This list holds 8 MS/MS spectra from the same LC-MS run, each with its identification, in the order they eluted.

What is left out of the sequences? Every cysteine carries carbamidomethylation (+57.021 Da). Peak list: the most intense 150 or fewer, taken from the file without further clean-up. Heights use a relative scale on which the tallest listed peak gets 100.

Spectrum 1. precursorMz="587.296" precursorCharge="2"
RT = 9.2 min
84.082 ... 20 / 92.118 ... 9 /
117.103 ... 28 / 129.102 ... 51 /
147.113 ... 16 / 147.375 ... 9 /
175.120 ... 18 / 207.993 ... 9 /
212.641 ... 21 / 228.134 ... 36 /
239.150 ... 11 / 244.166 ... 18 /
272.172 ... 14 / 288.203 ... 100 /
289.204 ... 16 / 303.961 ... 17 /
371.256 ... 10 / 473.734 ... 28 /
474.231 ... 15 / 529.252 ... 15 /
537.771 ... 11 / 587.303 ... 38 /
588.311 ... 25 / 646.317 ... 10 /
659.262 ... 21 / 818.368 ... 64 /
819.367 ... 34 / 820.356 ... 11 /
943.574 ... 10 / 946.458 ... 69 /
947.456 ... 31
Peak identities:
- y1 +R, 175.12
- y2 +I, 288.20
- y5 +END, 646.32
- y7 +GD, 818.37
- y8 +K, 946.46
- y8²⁺, 473.73
- y9²⁺ +Q, 537.77
- b2 +VQ, 228.13
- y9-NH3²⁺, 529.25
- imm K-NH3, 84.08
- y2 M+1, 289.20
- y7 M+1, 819.37
- y8 M+1, 947.46
Candidate: VQKGDENDIR (very high)

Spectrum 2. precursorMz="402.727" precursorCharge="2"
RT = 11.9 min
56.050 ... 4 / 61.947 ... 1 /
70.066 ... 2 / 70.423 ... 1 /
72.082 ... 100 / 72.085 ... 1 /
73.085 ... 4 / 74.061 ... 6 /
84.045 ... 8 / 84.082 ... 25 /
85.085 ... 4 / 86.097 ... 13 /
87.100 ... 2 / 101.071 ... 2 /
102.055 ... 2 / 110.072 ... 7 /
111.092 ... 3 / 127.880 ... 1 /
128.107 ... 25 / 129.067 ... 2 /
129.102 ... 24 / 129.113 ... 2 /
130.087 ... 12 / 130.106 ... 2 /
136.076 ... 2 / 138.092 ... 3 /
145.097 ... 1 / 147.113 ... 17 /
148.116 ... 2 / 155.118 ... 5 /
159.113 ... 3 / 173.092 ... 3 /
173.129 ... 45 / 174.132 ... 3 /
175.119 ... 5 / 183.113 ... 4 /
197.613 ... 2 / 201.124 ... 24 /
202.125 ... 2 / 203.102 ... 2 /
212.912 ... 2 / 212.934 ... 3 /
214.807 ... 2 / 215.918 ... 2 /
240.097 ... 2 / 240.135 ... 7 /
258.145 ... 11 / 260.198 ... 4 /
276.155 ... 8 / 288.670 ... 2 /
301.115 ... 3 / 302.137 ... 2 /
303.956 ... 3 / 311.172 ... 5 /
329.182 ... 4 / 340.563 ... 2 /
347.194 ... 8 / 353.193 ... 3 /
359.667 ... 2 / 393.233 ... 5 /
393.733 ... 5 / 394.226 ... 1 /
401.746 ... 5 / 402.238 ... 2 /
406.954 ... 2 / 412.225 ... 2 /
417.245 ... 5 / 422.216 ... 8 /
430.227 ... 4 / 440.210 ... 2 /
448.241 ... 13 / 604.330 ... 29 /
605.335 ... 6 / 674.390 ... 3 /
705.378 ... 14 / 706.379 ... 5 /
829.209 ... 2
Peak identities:
- y1 +K, 147.11
- y2 +E, 276.16
- y3 +A, 347.19
- y4 +T, 448.24
- y6 +GV, 604.33
- y7 +T, 705.38
- y7²⁺, 353.19
- b2 +VT, 201.12
- b3 +G, 258.15
- y1-H2O, 129.10
- y1-NH3, 130.09
- y3-H2O, 329.18
- y4-H2O, 430.23
- b2-H2O, 183.11
- b3-H2O, 240.14
- a2, 173.13
- int. TA-CO, 145.10
- int. TA, 173.09
- int. TAE, 302.14
- imm V, 72.08
- imm T, 74.06
- imm E-H2O, 84.05
- imm K-NH3, 84.08
- imm E, 102.06
- imm V M+1, 73.09
- imm K-NH3 M+1, 85.09
- y1-H2O M+1, 130.11
- y1 M+1, 148.12
- a2 M+1, 174.13
- b2 M+1, 202.13
- y6 M+1, 605.34
- y7 M+1, 706.38
Candidate: VTGVTAEK (very high)

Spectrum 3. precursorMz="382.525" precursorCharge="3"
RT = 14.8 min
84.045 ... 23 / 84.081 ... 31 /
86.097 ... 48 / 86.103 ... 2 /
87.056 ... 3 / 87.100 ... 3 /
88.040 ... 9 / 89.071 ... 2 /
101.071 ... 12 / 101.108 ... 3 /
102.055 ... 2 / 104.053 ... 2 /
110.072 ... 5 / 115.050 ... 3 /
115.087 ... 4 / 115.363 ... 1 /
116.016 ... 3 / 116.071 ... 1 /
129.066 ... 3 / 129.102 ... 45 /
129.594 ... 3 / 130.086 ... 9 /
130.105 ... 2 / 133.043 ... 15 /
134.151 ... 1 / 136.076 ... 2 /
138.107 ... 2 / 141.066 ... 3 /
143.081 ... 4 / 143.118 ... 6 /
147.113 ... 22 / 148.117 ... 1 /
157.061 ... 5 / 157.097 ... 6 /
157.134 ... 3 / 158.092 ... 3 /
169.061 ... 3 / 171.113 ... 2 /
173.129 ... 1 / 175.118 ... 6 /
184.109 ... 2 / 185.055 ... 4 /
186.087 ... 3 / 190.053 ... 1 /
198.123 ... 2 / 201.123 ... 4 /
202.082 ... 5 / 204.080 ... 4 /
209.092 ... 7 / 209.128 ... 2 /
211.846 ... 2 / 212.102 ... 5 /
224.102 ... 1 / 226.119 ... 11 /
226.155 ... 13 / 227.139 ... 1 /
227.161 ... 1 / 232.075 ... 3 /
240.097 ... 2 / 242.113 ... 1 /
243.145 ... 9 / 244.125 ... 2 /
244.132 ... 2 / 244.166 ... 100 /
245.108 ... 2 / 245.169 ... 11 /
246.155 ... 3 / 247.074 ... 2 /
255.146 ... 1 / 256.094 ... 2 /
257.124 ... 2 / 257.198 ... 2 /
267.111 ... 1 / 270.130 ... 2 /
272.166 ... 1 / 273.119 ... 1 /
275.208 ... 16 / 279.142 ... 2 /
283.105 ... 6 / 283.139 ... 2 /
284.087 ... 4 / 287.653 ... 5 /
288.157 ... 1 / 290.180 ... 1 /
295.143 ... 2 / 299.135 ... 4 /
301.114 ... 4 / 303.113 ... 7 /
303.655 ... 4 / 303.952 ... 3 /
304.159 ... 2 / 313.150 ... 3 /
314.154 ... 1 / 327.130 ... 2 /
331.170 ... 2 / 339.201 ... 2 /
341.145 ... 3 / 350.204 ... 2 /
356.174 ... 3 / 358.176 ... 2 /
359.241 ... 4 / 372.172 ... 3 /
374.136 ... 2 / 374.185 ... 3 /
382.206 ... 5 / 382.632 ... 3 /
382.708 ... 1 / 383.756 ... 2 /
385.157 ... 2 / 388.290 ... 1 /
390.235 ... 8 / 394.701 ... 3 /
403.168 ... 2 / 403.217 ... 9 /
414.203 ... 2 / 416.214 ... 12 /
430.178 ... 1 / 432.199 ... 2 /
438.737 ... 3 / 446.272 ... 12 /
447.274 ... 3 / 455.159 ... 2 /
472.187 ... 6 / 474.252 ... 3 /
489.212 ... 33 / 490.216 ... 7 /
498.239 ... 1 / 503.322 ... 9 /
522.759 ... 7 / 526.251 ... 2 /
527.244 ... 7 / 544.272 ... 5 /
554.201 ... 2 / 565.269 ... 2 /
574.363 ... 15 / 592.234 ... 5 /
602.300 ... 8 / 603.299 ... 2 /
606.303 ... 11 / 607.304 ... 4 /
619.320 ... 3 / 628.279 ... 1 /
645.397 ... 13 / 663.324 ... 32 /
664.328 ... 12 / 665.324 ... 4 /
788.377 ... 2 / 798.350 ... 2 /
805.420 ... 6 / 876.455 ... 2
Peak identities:
- y1 +K, 147.11
- y2 +P, 244.17
- y4 +GD, 416.21
- y5 +Q, 544.27
- b2 +NK, 243.15
- b3 +M, 374.19
- b4 +D, 489.21
- b4²⁺, 245.11
- b5 +I, 602.30
- y1-H2O, 129.10
- y1-NH3, 130.09
- y2-H2O, 226.16
- y2-NH3, 227.14
- y5-NH3, 527.24
- b2-NH3, 226.12
- b3-H2O, 356.17
- b4-NH3, 472.19
- a1, 87.06
- int. QGD, 301.11
- imm Q-NH3, 84.05
- imm K-NH3, 84.08
- imm L/I, 86.10
- imm D, 88.04
- imm Q, 101.07
- imm K, 101.11
- imm M, 104.05
- imm L/I M+1, 87.10
- y1-H2O M+1, 130.11
- y1 M+1, 148.12
- y2-H2O M+1, 227.16
- y2 M+1, 245.17
- b4 M+1, 490.22
- b5 M+1, 603.30
Candidate: NKMDIQGDPK (very high)

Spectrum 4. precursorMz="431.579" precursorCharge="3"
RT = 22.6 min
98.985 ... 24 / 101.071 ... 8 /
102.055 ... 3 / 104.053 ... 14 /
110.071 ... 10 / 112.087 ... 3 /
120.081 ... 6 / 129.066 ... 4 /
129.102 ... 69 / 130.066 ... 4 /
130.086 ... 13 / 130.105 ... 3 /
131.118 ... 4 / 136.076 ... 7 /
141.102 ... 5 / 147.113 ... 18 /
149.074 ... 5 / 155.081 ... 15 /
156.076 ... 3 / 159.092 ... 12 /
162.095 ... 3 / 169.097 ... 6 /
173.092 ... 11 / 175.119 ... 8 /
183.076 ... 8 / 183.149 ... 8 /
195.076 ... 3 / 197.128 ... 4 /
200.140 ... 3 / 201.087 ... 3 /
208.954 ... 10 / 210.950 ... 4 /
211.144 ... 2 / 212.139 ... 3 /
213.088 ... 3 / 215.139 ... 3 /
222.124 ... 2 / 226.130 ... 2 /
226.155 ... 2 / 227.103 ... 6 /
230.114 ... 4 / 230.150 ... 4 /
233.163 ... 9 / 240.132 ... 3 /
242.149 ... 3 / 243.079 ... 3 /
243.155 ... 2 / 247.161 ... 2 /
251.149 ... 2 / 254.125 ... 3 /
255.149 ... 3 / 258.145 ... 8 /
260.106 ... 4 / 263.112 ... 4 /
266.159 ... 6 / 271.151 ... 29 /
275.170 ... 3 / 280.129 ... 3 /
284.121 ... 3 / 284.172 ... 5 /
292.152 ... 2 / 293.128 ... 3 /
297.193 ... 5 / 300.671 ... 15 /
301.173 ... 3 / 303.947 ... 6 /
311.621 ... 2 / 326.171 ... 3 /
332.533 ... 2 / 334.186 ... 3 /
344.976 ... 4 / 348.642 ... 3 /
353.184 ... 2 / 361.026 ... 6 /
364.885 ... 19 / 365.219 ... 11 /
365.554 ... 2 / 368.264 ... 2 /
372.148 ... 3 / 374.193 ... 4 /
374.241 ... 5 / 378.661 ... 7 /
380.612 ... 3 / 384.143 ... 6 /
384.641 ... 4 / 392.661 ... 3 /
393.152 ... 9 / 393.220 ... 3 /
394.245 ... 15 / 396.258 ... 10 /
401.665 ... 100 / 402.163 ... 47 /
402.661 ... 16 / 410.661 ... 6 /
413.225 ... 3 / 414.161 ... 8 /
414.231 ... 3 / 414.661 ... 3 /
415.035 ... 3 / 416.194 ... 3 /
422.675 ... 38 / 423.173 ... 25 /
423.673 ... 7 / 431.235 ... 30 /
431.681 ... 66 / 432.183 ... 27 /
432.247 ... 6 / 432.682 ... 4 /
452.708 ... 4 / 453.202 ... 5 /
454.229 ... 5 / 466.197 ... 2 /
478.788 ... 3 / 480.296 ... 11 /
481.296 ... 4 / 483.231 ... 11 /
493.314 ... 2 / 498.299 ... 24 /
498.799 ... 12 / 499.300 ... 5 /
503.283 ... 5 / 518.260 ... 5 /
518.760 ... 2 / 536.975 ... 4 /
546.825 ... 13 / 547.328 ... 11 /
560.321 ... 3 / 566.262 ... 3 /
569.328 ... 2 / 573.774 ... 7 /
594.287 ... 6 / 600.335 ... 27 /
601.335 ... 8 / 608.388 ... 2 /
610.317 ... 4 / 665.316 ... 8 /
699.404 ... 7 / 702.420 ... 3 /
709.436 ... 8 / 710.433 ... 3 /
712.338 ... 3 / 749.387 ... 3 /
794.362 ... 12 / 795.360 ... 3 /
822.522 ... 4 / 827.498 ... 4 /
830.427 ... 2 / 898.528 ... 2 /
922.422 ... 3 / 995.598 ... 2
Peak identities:
- y1 +K, 147.11
- y2 +Q, 275.17
- y3 +V, 374.24
- y4 +E, 503.28
- y5 +P, 600.34
- y5²⁺, 300.67
- y6 +V, 699.40
- y7 +K, 827.50
- y8 +A, 898.53
- y9 +P, 995.60
- y9²⁺, 498.30
- y9³⁺, 332.53
- y10²⁺ +P, 546.83
- y10³⁺, 364.89
- b2 +EA, 201.09
- y1-H2O, 129.10
- y1-NH3, 130.09
- y2-NH3, 258.15
- b2-H2O, 183.08
- b3-H2O, 280.13
- a1, 102.06
- a2, 173.09
- imm Q, 101.07
- y1-H2O M+1, 130.11
- y5²⁺ M+1, 301.17
- y10³⁺ M+1, 365.22
- y10³⁺ M+2, 365.55
- y9²⁺ M+1, 498.80
- y9²⁺ M+2, 499.30
- y10²⁺ M+1, 547.33
- y5 M+1, 601.34
Candidate: EAPPAKVPEVQK (very high)

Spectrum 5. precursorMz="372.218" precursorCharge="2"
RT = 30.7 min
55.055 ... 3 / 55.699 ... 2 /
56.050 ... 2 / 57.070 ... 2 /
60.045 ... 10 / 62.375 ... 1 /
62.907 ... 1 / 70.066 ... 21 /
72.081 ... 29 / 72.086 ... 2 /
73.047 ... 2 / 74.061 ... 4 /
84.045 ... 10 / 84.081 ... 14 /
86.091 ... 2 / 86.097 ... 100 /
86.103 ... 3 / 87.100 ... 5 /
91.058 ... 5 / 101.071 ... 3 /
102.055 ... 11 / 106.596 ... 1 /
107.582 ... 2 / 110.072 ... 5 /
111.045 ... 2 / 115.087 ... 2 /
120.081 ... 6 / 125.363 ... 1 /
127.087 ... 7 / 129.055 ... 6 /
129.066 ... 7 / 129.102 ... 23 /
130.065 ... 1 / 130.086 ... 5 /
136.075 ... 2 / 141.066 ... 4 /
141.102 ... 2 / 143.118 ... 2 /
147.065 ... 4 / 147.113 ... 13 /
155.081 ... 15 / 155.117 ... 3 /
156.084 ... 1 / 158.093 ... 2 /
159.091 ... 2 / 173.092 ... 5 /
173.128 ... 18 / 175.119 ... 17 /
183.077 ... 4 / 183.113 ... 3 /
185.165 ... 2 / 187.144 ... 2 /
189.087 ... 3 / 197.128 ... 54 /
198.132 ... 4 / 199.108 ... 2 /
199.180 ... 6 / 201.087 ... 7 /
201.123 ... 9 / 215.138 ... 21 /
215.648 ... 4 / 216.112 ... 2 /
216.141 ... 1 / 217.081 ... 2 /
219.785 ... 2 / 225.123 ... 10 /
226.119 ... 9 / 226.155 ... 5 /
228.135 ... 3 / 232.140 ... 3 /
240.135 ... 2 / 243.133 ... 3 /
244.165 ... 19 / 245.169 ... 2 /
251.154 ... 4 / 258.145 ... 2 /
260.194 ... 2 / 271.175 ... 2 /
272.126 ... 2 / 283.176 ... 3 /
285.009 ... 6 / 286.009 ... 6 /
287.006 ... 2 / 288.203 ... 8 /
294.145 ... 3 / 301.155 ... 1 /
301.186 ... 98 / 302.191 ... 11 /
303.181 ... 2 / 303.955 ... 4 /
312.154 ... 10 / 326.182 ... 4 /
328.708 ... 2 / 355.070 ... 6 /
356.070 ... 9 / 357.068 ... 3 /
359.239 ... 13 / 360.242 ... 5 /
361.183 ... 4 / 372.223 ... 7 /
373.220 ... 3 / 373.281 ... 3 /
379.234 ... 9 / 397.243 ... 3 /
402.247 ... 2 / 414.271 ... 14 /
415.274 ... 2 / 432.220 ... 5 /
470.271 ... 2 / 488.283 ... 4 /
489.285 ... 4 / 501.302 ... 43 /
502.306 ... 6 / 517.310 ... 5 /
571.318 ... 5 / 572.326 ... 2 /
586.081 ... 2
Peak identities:
- y1 +K, 147.11
- y2 +P, 244.17
- y3 +G, 301.19
- y4 +L, 414.27
- y5 +S, 501.30
- y5²⁺, 251.15
- b2 +EL, 243.13
- y1-H2O, 129.10
- y1-NH3, 130.09
- y2-H2O, 226.16
- y3-H2O, 283.18
- y4-NH3, 397.24
- b2-H2O, 225.12
- b3-H2O, 312.15
- a1, 102.06
- a2, 215.14
- int. GP-CO, 127.09
- int. GP, 155.08
- int. LS-CO, 173.13
- int. LS-H2O, 183.11
- int. LS, 201.12
- int. SLG-H2O, 240.14
- int. SLG, 258.15
- imm S, 60.05
- imm P, 70.07
- imm E-H2O, 84.05
- imm K-NH3, 84.08
- imm L/I, 86.10
- imm L/I M+1, 87.10
- int. GP M+1, 156.08
- a2 M+1, 216.14
- y2 M+1, 245.17
- y3 M+1, 302.19
- y4 M+1, 415.27
- y5 M+1, 502.31
Candidate: ELSLGPK (very high)

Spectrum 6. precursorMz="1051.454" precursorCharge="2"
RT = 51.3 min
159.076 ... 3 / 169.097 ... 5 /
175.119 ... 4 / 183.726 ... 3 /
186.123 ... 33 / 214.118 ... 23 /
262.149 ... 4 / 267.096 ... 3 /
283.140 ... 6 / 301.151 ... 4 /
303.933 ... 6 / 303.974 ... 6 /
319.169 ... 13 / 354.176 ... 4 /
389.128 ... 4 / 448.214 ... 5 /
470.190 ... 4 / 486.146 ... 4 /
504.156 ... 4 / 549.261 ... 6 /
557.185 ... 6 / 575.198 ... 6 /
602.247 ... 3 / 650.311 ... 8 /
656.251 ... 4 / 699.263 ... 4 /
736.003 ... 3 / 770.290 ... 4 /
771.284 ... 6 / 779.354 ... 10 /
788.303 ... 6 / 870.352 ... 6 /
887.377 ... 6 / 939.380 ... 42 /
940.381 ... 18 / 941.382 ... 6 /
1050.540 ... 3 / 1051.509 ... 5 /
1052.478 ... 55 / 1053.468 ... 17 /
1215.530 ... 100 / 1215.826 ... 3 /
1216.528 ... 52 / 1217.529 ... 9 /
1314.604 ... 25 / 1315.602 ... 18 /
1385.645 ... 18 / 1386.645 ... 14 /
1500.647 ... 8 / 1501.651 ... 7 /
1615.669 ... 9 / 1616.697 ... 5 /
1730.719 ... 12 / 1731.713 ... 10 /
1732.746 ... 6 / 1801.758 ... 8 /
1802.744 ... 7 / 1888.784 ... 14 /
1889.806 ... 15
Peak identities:
- y1 +R, 175.12
- y2 +S, 262.15
- y3 +G, 319.17
- y4 +E, 448.21
- y5 +T, 549.26
- y6 +T, 650.31
- y7 +E, 779.35
- y8 +C, 939.38
- y10 +YI, 1215.53
- y11 +V, 1314.60
- y12 +A, 1385.65
- y13 +D, 1500.65
- y14 +D, 1615.67
- y15 +D, 1730.72
- y16 +A, 1801.76
- y17 +S, 1888.78
- b2 +NV, 214.12
- b3 +S, 301.15
- b6 +ADD, 602.25
- b8 +DA, 788.30
- b9 +V, 887.38
- b3-H2O, 283.14
- b4-H2O, 354.18
- b5-NH3, 470.19
- b7-H2O, 699.26
- b8-H2O, 770.29
- b8-NH3, 771.28
- b9-NH3, 870.35
- a2, 186.12
- int. SA, 159.08
- int. SADD, 389.13
- y8 M+1, 940.38
- y8 M+2, 941.38
- y10 M+1, 1216.53
- y10 M+2, 1217.53
- y11 M+1, 1315.60
- y12 M+1, 1386.65
- y13 M+1, 1501.65
- y15 M+1, 1731.71
Candidate: NVSADDDAVYICETTEGSR (very high)

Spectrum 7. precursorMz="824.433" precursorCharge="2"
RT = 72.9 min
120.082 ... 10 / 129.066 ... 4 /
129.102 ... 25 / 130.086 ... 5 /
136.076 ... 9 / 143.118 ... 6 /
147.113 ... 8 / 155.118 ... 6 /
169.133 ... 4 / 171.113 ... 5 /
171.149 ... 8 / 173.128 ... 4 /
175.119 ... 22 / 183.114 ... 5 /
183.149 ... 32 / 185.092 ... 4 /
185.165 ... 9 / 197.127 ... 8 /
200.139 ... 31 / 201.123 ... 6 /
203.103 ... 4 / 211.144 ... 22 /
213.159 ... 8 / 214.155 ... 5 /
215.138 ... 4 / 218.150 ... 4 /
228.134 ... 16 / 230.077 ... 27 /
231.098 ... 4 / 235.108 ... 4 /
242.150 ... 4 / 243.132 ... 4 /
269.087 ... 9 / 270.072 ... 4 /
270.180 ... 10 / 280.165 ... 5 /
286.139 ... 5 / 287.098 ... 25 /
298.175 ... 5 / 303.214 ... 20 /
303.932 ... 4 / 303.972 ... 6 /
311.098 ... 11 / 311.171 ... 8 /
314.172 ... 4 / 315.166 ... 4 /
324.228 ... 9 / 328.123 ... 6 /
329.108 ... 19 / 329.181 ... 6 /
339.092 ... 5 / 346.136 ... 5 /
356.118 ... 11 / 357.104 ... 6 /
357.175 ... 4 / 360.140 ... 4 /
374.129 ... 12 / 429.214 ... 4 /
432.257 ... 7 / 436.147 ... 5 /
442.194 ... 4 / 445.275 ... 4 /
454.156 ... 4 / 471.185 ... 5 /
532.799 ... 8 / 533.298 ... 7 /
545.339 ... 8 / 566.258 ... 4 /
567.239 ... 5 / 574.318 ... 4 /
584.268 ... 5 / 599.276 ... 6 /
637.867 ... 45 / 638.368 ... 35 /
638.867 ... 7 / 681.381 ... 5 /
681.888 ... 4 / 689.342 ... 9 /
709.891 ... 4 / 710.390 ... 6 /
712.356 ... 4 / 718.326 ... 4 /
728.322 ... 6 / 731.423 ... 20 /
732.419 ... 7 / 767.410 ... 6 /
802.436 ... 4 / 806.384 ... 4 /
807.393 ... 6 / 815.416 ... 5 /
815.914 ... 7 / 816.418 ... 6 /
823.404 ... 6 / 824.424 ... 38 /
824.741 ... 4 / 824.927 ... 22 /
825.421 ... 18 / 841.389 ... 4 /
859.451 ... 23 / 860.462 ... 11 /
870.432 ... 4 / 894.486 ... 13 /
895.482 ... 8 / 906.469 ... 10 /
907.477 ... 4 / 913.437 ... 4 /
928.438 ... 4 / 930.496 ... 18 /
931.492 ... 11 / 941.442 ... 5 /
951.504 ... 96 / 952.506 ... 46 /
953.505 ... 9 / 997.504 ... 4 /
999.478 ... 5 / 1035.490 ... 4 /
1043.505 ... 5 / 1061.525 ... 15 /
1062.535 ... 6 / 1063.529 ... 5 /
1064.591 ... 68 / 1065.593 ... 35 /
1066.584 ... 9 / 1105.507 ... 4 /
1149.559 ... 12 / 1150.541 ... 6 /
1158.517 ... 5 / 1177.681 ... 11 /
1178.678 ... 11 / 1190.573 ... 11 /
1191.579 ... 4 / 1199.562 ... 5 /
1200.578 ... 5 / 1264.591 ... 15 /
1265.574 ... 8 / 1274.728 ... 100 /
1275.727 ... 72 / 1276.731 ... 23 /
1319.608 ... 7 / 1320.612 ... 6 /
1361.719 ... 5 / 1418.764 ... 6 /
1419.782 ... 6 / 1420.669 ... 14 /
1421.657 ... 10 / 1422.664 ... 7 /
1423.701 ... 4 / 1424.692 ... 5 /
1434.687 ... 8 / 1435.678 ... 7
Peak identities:
- y1 +R, 175.12
- y2 +K, 303.21
- y3 +E, 432.26
- y4 +L, 545.34
- y5 +W, 731.42
- y6 +Y, 894.49
- y7 +G, 951.50
- y8 +L, 1064.59
- y8²⁺, 532.80
- y9 +I, 1177.68
- y10 +P, 1274.73
- y10²⁺, 637.87
- y11²⁺ +S, 681.38
- y12²⁺ +G, 709.89
- b2 +DN, 230.08
- b3 +G, 287.10
- b4 +S, 374.13
- b5 +P, 471.19
- b6 +I, 584.27
- b3-H2O, 269.09
- b3-NH3, 270.07
- b4-H2O, 356.12
- b4-NH3, 357.10
- b5-NH3, 454.16
- b6-H2O, 566.26
- b6-NH3, 567.24
- b11-NH3, 1199.56
- a4, 346.14
- parent-H2O²⁺, 815.42
- parent-NH3²⁺, 815.91
- parent²⁺, 824.42
- int. LG-CO, 143.12
- int. LG, 171.11
- int. PI-CO, 183.15
- int. SP, 185.09
- int. PI, 211.14
- int. LE-CO, 215.14
- int. LE, 243.13
- int. SPI-H2O, 280.17
- int. SPI, 298.18
- int. PIL, 324.23
- int. WLE, 429.21
- imm Y, 136.08
- y8²⁺ M+1, 533.30
- y10²⁺ M+1, 638.37
- y10²⁺ M+2, 638.87
- y11²⁺ M+1, 681.89
- y12²⁺ M+1, 710.39
- parent-NH3²⁺ M+1, 816.42
- parent²⁺ M+1, 824.93
- y6 M+1, 895.48
- y7 M+1, 952.51
- y7 M+2, 953.51
- y8 M+1, 1065.59
- y9 M+1, 1178.68
- y10 M+1, 1275.73
- y10 M+2, 1276.73
Candidate: DNGSPILGYWLEKR (high)
Likely also present: NLTEEMAGLDENIAK/2 at m/z 824.40, with y1 147.11, y2 218.15, b2 228.13, b3 329.18, y4 445.28, y5 574.32, y7 802.44, y8 859.45, y10 1061.53, y11 1190.57, y12 1319.61, y13 1420.67

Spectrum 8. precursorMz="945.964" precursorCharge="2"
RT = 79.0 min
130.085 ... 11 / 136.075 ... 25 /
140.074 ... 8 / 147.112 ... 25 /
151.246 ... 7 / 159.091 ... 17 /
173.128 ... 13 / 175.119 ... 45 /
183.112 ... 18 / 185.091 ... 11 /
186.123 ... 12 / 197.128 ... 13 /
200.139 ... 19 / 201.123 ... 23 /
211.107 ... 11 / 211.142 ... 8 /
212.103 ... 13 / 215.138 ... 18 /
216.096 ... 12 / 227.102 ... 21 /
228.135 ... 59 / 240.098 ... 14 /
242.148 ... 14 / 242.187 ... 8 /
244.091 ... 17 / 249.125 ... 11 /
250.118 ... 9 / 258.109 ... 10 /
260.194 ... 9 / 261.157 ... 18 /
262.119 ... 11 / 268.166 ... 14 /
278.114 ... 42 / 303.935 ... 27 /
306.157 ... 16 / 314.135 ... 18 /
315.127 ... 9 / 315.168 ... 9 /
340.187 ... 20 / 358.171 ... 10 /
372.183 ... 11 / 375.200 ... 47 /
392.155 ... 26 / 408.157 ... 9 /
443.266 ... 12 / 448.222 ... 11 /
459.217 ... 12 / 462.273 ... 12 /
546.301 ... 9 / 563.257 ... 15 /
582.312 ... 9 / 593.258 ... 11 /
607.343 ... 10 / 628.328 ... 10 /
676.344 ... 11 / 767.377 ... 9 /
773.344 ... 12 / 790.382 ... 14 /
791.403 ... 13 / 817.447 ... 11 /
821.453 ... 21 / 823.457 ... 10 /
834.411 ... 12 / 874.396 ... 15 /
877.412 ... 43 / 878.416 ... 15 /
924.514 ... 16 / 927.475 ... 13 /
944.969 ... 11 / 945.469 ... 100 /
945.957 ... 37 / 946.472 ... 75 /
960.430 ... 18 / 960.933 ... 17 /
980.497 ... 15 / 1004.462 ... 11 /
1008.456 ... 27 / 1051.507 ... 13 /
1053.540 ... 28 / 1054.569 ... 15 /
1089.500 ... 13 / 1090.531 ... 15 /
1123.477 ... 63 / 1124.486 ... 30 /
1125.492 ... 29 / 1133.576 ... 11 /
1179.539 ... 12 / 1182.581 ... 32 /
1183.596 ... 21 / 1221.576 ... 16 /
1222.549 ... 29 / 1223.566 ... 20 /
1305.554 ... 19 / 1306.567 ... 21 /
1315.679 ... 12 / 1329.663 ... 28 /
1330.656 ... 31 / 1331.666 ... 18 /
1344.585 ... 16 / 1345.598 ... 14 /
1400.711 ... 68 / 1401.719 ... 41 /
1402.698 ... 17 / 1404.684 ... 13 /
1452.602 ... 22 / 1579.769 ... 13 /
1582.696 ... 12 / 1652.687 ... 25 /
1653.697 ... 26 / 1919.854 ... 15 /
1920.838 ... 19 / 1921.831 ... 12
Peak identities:
- y1 +R, 175.12
- y4 +SLS, 462.27
- y7 +TFL, 823.46
- y8 +T, 924.51
- y9 +E, 1053.54
- y10 +E, 1182.58
- y11 +F, 1329.66
- y12 +A, 1400.71
- b2 +NY, 278.11
- b3 +N, 392.16
- a2, 250.12
- parent²⁺, 945.96
- imm Y, 136.08
- y11 M+1, 1330.66
- y11 M+2, 1331.67
- y12 M+1, 1401.72
Candidate: NYNVAFEETTFLSLSR (very high)

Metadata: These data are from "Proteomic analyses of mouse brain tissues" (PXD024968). Species of origin: Mus musculus. The digesting enzyme was trypsin. Spectra from Q Exactive HF, fragmentation method HCD.